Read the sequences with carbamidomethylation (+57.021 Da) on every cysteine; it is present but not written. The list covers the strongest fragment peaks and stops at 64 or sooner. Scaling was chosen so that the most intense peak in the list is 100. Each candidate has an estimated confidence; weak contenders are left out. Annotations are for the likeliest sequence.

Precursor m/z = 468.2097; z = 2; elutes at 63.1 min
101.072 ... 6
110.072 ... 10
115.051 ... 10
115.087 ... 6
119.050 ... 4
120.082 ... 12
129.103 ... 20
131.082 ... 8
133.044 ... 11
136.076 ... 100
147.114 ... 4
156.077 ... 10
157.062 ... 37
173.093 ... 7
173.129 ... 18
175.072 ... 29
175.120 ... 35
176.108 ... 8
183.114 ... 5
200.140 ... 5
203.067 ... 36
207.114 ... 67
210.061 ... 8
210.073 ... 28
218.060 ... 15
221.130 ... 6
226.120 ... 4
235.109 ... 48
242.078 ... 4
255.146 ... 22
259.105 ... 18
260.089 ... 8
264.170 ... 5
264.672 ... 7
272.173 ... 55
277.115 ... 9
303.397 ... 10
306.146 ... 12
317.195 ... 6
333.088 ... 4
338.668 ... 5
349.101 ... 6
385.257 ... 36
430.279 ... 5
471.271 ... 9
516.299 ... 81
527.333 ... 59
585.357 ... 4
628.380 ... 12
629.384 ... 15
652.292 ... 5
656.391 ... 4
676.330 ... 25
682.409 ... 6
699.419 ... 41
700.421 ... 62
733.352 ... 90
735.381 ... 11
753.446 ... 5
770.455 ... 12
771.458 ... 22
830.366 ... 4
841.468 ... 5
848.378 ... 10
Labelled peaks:
y1 +R 175.120
y2 +P 272.173
y3 +L 385.257
y4 +M 516.299
y5 +C 676.330
y5^2 338.668
y6 +G 733.352
y7 +D 848.378
b2 +SD 203.067
b3 +G 260.089
y2-17 255.146
y7-18 830.366
b3-18 242.078
a2 175.072
internal DGC 333.088
internal GCM 349.101
Imm-C(cam) 133.044
Peptide matches:
- SDGCMLPR - 99%
Molecular formula: C36H62N12O13S2
Calculated mass: 934.4001 Da
Precursor mass error: +5.1 ppm
Cleavages seen: 7 of 7
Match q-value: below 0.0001
Source protein: Large ribosomal subunit protein mL66 (mRpS18A, Q8IGA1)
Location: 90-97
Taxon: Drosophila melanogaster

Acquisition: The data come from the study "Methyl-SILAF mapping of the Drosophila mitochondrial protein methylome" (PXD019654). Taxon: Drosophila melanogaster. Digestion: trypsin. Fragmentation used: HCD.